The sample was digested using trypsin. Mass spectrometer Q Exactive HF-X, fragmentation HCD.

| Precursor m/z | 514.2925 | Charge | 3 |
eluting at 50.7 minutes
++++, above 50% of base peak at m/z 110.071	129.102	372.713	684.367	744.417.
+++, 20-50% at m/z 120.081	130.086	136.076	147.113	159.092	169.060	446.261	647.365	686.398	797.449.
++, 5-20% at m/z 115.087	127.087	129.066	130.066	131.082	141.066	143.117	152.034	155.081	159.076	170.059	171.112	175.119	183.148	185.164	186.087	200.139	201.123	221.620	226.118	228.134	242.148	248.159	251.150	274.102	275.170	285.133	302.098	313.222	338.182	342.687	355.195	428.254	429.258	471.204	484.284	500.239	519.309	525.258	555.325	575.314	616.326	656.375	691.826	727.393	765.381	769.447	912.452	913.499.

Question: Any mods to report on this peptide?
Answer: No.

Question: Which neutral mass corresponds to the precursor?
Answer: M = (m/z − 1.00728) × 3 = 1539.856 Da.

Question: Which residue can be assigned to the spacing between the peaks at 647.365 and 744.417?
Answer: The match is proline (P): gap 97.052, residue mass 97.053.

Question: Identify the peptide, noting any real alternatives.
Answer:
* DRVLAELPQCLRK (99%)

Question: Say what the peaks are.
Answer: 129.102 is y1-H2O; 130.086 is y1-NH3; 147.113 is y1; 200.139 is y3-NH3 2+; 342.687 is b6 2+; 372.713 is y6 2+; 429.258 is y7 2+; 484.284 is b4; 519.309 is y4; 555.325 is b5; 647.365 is y5; 656.375 is a6; 684.367 is b6; 727.393 is y6-NH3; 744.417 is y6; 797.449 is b7

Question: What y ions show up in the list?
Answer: y1, y4, y5, y6 and y7.

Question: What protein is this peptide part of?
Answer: Ras-related protein Rab-34 (RAB34, Q9BZG1), residues 10 to 22.

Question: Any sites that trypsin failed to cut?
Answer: 2, located after R2 and R12.